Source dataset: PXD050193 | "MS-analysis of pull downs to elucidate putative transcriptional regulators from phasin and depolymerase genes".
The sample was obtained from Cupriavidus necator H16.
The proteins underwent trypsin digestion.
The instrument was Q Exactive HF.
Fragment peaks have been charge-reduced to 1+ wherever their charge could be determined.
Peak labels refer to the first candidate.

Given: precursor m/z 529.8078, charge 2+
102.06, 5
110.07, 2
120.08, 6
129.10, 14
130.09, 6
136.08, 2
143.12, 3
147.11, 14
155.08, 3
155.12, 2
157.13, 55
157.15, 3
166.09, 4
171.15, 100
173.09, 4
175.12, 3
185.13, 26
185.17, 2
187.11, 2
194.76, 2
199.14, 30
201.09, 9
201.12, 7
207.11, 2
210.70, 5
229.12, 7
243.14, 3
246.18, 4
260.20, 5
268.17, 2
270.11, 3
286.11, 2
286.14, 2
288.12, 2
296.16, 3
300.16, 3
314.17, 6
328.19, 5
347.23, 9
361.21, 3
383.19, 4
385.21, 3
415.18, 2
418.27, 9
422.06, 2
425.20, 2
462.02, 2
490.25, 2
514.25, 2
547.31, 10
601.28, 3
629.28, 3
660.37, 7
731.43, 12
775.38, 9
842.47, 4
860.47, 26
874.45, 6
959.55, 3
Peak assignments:
147.11 y1
260.20 y2
347.23 y3
418.27 y4
547.31 y5
731.43 y7
860.47 y8
959.55 y9
199.14 b2
328.19 b3
129.10 y1-18
130.09 y1-17
842.47 y8-18
171.15 a2
157.13 int. AI-28
173.09 int. EA-28
185.13 int. AI
201.09 int. EA
201.12 int. SL
229.12 int. VE
243.14 int. IE
270.11 int. EAS-18
288.12 int. EAS
296.16 int. EAI-18
300.16 int. VEA
314.17 int. EAI
385.21 int. AIEA
102.06 imm. E
Shortlist:
* VVEAIEASLK, confident, 99%
Precursor error: -0.8 ppm
Matched intensity: 80%
Bond coverage: 8 of 9
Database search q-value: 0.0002
Source protein: UvrABC system protein A (uvrA2, Q0K0W6)
Species: Cupriavidus necator
Neutral mass: 1057.601 Da
Residues the ladder does not order: A4-I5